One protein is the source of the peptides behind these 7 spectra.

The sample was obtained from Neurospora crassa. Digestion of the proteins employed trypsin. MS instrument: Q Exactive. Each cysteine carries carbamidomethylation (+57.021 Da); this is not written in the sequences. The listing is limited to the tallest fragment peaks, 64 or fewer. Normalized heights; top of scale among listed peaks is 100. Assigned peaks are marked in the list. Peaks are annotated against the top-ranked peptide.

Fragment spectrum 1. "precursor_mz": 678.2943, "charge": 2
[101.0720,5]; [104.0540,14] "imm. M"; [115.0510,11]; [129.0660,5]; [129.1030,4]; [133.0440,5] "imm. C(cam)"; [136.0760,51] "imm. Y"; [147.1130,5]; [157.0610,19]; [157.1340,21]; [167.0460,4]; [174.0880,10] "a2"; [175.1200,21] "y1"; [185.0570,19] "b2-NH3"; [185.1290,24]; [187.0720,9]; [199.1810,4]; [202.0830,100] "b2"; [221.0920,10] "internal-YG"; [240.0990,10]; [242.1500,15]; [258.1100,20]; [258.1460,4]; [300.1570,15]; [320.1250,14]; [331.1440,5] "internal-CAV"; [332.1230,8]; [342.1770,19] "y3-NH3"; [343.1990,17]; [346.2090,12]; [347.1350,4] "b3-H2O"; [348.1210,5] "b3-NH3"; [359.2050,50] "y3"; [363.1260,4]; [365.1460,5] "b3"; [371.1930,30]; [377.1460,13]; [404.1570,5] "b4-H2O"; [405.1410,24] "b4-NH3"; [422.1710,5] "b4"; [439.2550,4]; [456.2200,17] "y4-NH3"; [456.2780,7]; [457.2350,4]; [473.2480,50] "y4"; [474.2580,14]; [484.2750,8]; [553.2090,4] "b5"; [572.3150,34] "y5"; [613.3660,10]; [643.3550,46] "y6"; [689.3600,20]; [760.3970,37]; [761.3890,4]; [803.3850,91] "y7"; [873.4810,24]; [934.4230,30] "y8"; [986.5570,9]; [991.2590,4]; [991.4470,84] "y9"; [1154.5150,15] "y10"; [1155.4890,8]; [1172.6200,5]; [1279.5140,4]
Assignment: SNYGMCAVNPSR
P(correct): 99%

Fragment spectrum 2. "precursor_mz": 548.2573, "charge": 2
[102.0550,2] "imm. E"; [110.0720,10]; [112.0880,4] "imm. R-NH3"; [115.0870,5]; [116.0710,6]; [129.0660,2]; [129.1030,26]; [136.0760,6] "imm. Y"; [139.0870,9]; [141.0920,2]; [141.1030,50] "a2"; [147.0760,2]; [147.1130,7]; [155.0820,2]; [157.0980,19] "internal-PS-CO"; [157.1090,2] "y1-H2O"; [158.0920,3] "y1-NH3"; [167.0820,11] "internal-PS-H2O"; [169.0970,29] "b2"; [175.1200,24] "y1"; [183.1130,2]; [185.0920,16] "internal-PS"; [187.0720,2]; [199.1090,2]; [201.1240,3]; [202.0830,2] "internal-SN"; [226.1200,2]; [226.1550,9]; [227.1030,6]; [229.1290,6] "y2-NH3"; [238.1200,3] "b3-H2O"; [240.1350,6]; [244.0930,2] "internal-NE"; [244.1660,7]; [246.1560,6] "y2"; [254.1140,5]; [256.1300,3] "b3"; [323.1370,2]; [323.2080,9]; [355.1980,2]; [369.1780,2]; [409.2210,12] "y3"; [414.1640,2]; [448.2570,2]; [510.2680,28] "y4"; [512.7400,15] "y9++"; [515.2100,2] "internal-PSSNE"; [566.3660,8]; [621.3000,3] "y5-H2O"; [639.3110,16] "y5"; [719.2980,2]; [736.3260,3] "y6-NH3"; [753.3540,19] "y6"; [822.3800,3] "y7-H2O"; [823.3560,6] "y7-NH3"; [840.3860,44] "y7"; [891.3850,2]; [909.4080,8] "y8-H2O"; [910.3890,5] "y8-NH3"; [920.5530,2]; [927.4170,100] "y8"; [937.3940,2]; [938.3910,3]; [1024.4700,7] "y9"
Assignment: APSSNETYAR
P(correct): 99%

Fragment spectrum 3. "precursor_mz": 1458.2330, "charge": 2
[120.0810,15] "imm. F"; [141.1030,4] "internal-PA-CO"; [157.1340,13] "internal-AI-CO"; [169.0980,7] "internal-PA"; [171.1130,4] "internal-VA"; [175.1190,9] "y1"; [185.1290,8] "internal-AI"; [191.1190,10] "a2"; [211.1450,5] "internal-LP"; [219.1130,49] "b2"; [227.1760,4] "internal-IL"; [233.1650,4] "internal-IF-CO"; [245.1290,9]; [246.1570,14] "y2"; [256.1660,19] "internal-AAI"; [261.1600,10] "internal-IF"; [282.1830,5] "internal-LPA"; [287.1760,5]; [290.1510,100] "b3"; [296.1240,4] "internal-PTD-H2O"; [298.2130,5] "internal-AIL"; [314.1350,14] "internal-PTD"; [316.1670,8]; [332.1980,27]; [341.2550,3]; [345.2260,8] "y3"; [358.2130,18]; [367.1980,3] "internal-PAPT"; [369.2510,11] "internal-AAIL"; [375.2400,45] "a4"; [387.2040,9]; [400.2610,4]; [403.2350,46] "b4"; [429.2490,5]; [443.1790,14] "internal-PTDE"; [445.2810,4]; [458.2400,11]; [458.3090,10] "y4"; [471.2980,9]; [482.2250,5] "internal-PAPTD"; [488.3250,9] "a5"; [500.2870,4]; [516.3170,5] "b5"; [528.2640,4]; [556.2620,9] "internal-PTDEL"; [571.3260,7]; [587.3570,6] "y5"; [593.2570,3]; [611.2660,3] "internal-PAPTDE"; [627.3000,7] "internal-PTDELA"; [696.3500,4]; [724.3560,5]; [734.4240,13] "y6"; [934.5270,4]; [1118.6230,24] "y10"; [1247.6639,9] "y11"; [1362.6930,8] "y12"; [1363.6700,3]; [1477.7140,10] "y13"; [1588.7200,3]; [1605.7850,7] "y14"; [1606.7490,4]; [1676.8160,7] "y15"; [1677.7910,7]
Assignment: FAAILPAPTDELAQDDEPSSIFELVAR
P(correct): 99%

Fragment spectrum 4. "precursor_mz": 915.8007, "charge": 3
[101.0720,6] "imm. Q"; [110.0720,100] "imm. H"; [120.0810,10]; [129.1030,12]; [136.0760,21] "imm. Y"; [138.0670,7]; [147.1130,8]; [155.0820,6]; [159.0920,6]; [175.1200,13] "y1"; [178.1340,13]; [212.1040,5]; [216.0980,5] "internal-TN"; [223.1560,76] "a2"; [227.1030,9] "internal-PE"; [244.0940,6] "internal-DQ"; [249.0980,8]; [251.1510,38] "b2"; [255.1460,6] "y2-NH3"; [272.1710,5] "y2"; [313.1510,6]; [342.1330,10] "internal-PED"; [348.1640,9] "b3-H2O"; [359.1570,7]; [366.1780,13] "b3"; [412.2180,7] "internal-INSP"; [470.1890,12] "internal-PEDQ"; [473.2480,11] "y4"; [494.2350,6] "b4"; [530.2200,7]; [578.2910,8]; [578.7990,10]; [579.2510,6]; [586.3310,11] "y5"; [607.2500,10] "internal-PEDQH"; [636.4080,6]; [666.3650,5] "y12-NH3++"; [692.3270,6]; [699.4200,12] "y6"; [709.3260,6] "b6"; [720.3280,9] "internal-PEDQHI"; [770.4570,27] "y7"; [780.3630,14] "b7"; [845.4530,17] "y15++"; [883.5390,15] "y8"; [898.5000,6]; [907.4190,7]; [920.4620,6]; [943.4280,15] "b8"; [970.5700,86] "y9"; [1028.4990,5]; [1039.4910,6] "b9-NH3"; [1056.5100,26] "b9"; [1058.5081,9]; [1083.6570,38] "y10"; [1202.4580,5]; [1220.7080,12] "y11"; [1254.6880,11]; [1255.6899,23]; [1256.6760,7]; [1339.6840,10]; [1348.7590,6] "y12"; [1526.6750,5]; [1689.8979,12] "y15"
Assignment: HIDQTNAYLPEDQHISIALINSPR
P(correct): 99%

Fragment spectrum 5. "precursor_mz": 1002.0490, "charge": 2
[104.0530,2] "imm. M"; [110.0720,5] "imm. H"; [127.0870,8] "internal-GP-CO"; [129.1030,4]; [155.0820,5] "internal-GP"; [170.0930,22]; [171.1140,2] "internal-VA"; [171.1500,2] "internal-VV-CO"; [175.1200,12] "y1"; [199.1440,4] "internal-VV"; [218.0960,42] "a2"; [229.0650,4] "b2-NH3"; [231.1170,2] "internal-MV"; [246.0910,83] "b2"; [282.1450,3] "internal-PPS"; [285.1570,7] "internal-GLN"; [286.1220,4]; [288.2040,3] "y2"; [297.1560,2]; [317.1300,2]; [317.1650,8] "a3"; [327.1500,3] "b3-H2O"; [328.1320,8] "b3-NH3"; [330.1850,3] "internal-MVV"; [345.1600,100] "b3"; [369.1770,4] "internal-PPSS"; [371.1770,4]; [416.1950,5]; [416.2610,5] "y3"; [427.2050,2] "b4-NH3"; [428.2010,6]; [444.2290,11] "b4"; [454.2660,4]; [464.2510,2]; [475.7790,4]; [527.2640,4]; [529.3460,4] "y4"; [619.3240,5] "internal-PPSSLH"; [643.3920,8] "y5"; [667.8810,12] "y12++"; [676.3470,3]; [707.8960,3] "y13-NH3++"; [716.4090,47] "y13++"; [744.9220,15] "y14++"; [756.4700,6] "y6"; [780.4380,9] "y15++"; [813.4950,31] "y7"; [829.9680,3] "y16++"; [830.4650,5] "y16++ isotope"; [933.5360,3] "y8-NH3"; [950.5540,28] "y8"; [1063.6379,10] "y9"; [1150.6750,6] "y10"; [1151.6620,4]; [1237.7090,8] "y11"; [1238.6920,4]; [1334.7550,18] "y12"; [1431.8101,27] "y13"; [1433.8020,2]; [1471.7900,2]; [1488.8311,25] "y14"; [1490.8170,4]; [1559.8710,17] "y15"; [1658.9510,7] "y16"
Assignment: NMVVAGPPSSLHGLNLQLR
P(correct): 99%

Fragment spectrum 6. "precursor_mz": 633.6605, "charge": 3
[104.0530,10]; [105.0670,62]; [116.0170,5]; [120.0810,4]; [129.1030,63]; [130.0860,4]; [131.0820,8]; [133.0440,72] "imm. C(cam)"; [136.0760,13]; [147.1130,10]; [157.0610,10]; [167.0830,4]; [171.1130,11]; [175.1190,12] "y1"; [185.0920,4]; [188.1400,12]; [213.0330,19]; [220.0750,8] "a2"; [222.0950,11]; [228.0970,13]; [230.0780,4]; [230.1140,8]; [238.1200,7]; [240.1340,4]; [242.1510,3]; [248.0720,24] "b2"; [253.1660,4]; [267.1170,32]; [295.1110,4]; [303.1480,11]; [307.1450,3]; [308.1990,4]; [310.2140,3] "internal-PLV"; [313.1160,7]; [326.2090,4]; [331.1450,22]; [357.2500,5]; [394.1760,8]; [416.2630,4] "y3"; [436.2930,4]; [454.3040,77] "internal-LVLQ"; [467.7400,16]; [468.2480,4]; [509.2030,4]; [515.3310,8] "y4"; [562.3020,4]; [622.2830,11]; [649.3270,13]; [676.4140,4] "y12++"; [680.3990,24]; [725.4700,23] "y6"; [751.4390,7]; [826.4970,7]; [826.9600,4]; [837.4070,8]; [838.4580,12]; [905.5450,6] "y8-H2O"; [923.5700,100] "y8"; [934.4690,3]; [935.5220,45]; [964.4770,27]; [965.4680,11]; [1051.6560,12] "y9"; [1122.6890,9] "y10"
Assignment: SCANDTQAKPTPLVLQR
P(correct): 99%

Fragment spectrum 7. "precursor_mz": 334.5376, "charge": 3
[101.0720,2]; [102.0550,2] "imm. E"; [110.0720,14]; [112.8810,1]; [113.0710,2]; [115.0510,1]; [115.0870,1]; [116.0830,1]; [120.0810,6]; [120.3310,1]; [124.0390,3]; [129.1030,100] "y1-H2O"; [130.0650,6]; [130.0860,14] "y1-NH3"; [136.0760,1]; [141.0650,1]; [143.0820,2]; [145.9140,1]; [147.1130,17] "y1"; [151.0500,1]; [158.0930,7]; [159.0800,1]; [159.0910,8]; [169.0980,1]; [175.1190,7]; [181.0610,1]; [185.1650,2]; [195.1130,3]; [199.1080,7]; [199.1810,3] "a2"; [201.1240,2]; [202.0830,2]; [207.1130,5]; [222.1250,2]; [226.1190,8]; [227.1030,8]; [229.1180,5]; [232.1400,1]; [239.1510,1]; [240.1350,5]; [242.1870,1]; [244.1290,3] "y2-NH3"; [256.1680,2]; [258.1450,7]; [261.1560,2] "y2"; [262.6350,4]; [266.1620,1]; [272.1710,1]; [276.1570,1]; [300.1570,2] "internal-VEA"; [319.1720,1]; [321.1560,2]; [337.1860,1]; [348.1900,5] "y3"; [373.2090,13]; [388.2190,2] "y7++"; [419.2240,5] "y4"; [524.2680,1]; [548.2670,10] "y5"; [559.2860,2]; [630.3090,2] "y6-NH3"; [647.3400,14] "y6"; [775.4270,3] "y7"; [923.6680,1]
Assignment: IIKVEASNK
P(correct): 99%

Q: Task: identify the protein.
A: Fatty acid synthase subunit beta (cel-2, V5IMJ4).